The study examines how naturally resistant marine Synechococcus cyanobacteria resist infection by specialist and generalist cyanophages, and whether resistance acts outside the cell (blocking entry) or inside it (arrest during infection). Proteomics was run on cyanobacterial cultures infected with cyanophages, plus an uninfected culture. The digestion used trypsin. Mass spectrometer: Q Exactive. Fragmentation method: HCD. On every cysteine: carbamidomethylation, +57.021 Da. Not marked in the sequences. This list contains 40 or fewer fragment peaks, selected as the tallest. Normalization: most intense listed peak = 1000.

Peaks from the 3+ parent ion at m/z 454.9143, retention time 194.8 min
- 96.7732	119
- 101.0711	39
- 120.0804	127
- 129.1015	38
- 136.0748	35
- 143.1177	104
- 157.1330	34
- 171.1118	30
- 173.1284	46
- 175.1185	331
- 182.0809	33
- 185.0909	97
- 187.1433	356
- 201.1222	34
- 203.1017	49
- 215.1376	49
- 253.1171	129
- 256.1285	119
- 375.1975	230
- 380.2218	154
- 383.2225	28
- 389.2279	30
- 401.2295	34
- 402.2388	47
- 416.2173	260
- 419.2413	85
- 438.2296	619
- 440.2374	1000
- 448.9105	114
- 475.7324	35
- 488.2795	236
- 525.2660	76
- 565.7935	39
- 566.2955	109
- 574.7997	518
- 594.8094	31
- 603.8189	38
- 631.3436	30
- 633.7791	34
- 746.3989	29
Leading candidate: TIVVVLPDLAER plus a calcium ion in place of two protons (+37.947 Da), site not determined [0.90]
Measured neutral mass: 1361.721 Da
Fragment ions: 175.1185 [y1], 375.1975 [y3], 488.2795 [y4], 475.7324 [y8++], 525.2660 [y9++], 574.7997 [y10++], 631.3436 [y11++], 215.1376 [b2], 565.7935 [y10-H2O++], 187.1433 [a2], 448.9105 [p-H2O+++]